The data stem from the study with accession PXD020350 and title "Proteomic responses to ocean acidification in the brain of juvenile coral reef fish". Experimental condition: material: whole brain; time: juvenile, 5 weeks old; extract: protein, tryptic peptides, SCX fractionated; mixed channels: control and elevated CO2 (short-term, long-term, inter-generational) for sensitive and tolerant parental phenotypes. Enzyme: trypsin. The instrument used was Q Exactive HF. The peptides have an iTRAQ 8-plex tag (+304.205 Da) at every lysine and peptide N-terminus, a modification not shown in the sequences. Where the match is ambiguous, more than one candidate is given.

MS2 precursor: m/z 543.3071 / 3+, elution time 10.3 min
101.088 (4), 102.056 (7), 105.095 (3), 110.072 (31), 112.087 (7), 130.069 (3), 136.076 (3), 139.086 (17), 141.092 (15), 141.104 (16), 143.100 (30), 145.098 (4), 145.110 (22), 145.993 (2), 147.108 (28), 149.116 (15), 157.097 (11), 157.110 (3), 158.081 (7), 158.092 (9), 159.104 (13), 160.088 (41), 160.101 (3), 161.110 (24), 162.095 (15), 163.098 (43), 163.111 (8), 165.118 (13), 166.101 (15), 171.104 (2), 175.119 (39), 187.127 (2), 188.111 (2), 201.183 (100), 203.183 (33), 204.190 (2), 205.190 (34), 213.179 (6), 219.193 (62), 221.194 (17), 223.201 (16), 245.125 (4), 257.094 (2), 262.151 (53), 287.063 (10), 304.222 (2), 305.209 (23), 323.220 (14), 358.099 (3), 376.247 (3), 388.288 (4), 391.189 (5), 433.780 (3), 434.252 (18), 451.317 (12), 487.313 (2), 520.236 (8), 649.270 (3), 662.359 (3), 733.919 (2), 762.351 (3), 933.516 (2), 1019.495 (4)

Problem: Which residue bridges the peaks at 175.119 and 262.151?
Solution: The gap amounts to 87.032; the matching residue is serine (S) at residue mass 87.032.

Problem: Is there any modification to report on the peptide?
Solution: Nope.

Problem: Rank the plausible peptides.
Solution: {"EKLEEESR": "99%"}

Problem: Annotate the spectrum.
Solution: [(102.056, "E immonium"), (112.087, "R-NH3 immonium"), (158.092, "y1-NH3"), (175.119, "y1"), (245.125, "y2-NH3"), (262.151, "y2"), (305.209, "intact tag"), (391.189, "y3"), (433.780, "b2(2+)"), (434.252, "b1"), (520.236, "y4"), (649.270, "y5"), (762.351, "y6")]

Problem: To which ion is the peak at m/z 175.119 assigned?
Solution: m/z 175.119 is labelled y1, which refers to the last residue (R), charge 1+.

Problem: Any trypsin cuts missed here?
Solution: Missed cleavage count: 1; located after K2.

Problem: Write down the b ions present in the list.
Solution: b1 and b2.

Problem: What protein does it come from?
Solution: Anion exchange protein (SLC4A7, A0A3Q1EKK8), residues 982 to 989; the same sequence is also encoded elsewhere (other genes: 1).